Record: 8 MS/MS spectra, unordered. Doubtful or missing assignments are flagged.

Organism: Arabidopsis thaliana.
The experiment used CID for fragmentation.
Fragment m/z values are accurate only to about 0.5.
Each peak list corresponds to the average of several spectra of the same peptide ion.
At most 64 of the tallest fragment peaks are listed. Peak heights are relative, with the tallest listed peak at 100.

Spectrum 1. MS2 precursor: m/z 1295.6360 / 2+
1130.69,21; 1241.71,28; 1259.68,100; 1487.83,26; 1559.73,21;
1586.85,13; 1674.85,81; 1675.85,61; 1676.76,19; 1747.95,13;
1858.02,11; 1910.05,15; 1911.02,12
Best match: (itraq8)-DFNYC(cam)VIDEVDSILIDEAR 0.90
Molecular formula: C106[13C]7H176N27[15N]O39S | Share of listed intensity explained: 92% | Taxon: Arabidopsis thaliana
Peak labels: y10 (1130.69), y11 (1259.68), y13 (1487.83), y14 (1586.85), y16 (1910.05), b10 (1559.73), b11 (1674.85), y11-H2O (1241.71), b13-NH3 (1858.02), b11 isotope (1675.85), y16 isotope (1911.02)

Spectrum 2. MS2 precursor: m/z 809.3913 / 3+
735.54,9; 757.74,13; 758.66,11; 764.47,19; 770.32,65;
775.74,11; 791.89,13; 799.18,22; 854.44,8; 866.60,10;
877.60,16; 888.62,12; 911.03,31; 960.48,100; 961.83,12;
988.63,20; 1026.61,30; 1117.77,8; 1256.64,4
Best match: (itraq8)-DGSEALGSMGNDTPLAVMSNR 0.60
Peak labels: y9 (988.63), y15^2 (775.74), b5 (764.47), b6 (877.60), b13^2 (770.32), b16^2 (911.03), b17^2 (960.48), y12-H2O (1256.64), b15-H2O^2 (866.60), b20-H2O^2 (1117.77)

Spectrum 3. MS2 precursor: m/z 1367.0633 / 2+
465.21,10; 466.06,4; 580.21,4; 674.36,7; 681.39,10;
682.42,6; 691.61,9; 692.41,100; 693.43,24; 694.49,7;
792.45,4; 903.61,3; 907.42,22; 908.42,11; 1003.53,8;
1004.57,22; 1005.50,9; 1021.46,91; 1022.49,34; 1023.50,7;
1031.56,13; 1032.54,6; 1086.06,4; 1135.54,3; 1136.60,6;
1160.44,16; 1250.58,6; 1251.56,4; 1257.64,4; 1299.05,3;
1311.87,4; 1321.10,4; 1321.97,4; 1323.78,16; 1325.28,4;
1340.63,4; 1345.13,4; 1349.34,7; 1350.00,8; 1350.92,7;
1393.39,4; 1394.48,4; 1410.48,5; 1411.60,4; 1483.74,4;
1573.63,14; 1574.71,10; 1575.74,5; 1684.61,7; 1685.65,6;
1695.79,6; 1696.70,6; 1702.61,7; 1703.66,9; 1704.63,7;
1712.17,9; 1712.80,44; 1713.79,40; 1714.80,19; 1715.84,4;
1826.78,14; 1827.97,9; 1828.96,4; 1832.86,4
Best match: (itraq8)-AGGSDPLEEYC(cam)N(deam)DNPETDEC(cam)R 0.60; (itraq8)-AGGSDPLEEYC(cam)NDN(deam)PETDEC(cam)R 0.25
Taxon: Arabidopsis thaliana
Peak labels under the best match: y9 (1135.54), y10 (1250.58), y11 (1410.48), y12 (1573.63), y13 (1702.61), y16^2 (1021.46), b5 (692.41), b8 (1031.56), b9 (1160.44), b10 (1323.78), b11 (1483.74), y13-H2O (1684.61), y14-H2O^2 (907.42), b5-H2O (674.36), b13-H2O (1695.79), b5 isotope (693.43), b8 isotope (1032.54), y10 isotope (1251.56), y11 isotope (1411.60), y12 isotope (1574.71), y13 isotope (1703.66)

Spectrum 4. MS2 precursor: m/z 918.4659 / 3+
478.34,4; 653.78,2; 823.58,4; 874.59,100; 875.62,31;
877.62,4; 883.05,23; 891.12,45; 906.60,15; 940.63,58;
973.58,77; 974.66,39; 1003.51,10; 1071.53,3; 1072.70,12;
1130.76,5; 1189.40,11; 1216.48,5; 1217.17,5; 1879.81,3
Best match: (itraq8)-LGM(ox)M(ox)SFFEEDGTVVPVTVVGFR 0.60
Peak labels: y4 (478.34), y8 (874.59), y9 (973.58), y10 (1072.70), b6 (1003.51), b13^2 (891.12), b14 (1879.81), b14^2 (940.63), b20^2 (1216.48), y8 isotope (875.62), y9 isotope (974.66)

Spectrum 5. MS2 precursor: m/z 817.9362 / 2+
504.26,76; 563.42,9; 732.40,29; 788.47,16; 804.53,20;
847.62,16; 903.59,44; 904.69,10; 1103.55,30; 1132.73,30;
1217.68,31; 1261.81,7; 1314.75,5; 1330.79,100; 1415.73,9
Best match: (itraq8)-GSNQLVLDEAER 0.90
Molecular formula: C61[13C]7H115N20[15N]O25 | Share of listed intensity explained: 45% | Taxon: Arabidopsis thaliana
Peak labels: y4 (504.26), y6 (732.40), b3 (563.42), b5 (804.53), b6 (903.59), b10-NH3 (1314.75), b6 isotope (904.69)

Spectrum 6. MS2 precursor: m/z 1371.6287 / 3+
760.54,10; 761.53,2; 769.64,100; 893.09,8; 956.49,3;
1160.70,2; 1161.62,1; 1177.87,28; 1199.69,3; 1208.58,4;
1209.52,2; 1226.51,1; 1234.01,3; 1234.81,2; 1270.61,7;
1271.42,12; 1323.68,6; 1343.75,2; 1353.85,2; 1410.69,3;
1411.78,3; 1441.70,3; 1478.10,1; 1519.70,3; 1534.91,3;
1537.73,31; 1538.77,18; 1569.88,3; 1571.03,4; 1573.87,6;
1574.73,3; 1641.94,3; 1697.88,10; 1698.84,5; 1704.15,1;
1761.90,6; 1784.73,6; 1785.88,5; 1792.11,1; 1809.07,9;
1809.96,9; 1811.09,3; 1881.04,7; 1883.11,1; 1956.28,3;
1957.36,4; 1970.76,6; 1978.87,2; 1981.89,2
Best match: (itraq8)-QISSPEVDYSYGEPVEMLSC(cam)PPEGSDSC(cam)GSYIIR 0.90
Molecular formula: C169[13C]7H270N43[15N]O63S3 | Share of listed intensity explained: 73% | Taxon: Arabidopsis thaliana
Peak labels: y14 (1537.73), y14^2 (769.64), y15 (1697.88), y16 (1784.73), y16^2 (893.09), y21^2 (1177.87), y23^2 (1270.61), y27^2 (1534.91), b8 (1160.70), b9 (1323.68), b10 (1410.69), b11 (1573.87), b19^2 (1208.58), y14-H2O (1519.70), y14-H2O^2 (760.54), b19-H2O^2 (1199.69), b8 isotope (1161.62), b10 isotope (1411.78), y14 isotope (1538.77), b11 isotope (1574.73), y15 isotope (1698.84), y16 isotope (1785.88)

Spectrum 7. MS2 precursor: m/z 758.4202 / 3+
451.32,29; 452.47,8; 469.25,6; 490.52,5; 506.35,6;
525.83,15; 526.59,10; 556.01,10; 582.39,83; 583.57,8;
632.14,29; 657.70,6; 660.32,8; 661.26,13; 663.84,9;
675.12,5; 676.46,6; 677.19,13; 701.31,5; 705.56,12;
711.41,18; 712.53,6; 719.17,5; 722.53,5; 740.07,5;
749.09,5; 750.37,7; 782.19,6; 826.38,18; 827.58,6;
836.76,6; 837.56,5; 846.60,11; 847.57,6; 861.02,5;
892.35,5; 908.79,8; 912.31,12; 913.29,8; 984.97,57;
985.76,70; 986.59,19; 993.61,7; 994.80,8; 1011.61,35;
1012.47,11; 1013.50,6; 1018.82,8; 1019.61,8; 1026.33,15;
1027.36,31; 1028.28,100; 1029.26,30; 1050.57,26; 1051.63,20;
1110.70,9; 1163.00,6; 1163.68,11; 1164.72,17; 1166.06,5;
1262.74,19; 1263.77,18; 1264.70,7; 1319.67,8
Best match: (itraq8)-PVYPFAAIVGQDEMK(itraq8) 0.99
Molecular formula: C91[13C]14H165N23[15N]2O28S | Share of listed intensity explained: 43%
Peak labels: y1 (451.32), y2 (582.39), y3 (711.41), y4 (826.38), y6 (1011.61), y6^2 (506.35), y7 (1110.70), y7^2 (556.01), b7 (1050.57), b7^2 (525.83), b8 (1163.68), b9 (1262.74), b9^2 (632.14), b10 (1319.67), b10^2 (660.32), b13^2 (846.60), b14^2 (912.31), y1 isotope (452.47), y2 isotope (583.57), y3 isotope (712.53), y4 isotope (827.58), y6 isotope (1012.47), b7 isotope (1051.63), b9 isotope (1263.77)

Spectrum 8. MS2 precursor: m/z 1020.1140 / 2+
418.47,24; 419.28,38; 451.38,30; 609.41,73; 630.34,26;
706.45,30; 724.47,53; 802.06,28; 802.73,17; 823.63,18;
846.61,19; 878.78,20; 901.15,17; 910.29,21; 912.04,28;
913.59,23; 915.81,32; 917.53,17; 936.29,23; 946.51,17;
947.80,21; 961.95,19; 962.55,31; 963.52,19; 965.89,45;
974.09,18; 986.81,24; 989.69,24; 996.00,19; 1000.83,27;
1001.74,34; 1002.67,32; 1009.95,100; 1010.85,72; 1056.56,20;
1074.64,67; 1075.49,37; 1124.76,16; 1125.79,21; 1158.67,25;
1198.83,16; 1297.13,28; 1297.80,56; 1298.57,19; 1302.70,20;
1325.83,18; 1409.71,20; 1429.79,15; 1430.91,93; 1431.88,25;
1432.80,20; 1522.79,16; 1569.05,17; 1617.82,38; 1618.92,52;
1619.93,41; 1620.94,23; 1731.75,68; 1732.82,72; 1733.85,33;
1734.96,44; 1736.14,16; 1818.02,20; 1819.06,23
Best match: (itraq8)-LVLGDIITSVN(deam)GTK(itraq8) 0.99
Molecular formula: C77[13C]14H159N21[15N]2O28 | Share of listed intensity explained: 26% | Taxon: Arabidopsis thaliana
Peak labels: y1 (451.38), y3 (609.41), y4 (724.47), y5 (823.63), y8 (1124.76), y11 (1409.71), y12 (1522.79), b1 (418.47), b6 (915.81), b11 (1430.91), y4-H2O (706.45), b9-H2O (1198.83), b10-H2O (1297.80), y13-H2O^2 or b5 (802.73), b11 isotope (1431.88)